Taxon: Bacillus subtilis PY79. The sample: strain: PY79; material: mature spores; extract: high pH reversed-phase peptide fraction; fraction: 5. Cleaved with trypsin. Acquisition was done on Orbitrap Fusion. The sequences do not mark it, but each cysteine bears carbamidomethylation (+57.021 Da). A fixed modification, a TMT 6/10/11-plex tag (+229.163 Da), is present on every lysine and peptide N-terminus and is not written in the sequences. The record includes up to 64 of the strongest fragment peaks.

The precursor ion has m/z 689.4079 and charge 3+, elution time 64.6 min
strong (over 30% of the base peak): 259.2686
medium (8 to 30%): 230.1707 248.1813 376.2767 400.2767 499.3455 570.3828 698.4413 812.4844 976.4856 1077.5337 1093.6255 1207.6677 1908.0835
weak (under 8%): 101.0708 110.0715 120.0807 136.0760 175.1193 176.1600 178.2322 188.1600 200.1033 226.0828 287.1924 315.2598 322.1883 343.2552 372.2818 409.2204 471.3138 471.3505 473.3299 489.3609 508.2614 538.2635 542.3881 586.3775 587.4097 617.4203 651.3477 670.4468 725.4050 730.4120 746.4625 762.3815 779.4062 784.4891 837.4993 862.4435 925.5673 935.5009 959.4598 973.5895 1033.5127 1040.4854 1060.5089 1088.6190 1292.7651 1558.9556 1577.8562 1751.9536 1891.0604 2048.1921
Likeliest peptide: YDKLDNIEQLK, 0.99
Modifications: only the fixed ones
Molecular formula: C85[13C]12H159N18[15N]3O27
Calculated mass: 2065.2028 Da
Precursor error: -0.4 ppm
Explained intensity: 23%
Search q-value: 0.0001
Protein match: Iron(3+)-hydroxamate-binding protein FhuD (fhuD, P37580)
Taxon: Bacillus subtilis
Neutral mass: 2065.202 Da
Fragment ions: 101.0708 = imm Q | 136.0760 = imm Y | 230.1707 = whole tag | 376.2767 = y1 | 471.3505 = y2-18 | 489.3609 = y2 | 508.2614 = b2 | 617.4203 = y3 | 725.4050 = b8^2 | 746.4625 = y4 | 837.4993 = y10^2 | 973.5895 = y6 | 1088.6190 = y7 | 1093.6255 = b5 | 1207.6677 = b6 | 1558.9556 = y9 | 1577.8562 = b9
Probably mixed in: GIVAQNLTNM[Oxidation]QIESFR/3 at m/z 689.37, with 175.1193 = y1 | 322.1883 = y2 | 400.2767 = b2 | 409.2204 = y3 | 499.3455 = b3 | 538.2635 = y4 | 570.3828 = b4 | 651.3477 = y5 | 698.4413 = b5 | 779.4062 = y6 | 812.4844 = b6 | 925.5673 = b7 | 1040.4854 = y8